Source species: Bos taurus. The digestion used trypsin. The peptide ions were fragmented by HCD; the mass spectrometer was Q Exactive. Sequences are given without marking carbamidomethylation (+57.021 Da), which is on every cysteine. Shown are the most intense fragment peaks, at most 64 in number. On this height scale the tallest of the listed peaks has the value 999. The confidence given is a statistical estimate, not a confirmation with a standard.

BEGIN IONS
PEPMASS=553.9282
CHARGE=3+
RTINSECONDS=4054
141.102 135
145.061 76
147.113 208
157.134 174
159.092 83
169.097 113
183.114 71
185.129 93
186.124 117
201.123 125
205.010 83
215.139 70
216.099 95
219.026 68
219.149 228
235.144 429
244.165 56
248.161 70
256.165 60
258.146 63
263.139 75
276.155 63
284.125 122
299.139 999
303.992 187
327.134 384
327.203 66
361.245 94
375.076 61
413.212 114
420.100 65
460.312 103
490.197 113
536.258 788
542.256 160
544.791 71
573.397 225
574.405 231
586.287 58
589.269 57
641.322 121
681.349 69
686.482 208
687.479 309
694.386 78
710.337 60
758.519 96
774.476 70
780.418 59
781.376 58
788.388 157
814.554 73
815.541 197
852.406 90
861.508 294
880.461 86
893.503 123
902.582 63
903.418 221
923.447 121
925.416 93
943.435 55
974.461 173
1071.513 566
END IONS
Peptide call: YYYVPADFVEHEK
Match confidence: 99%
Alternative assignments: none
Mods: none
Theoretical neutral mass: 1658.7617 Da
Mass error: +0.7 ppm
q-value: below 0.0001
Taxon: Bos taurus
Measured neutral mass: 1658.763 Da
Explained peaks: internal-PA-CO 141.102, y1 147.113, internal-PA 169.097, internal-YV-CO 235.144, y2-H2O 258.146, internal-YV 263.139, y2 276.155, internal-PAD 284.125, a2 299.139, b2 327.134, y3 413.212, b3 490.197, y9++ 536.258, y4 542.256, b4 589.269, y5 641.322, y6 788.388, y7 903.418, y8 974.461, y9 1071.513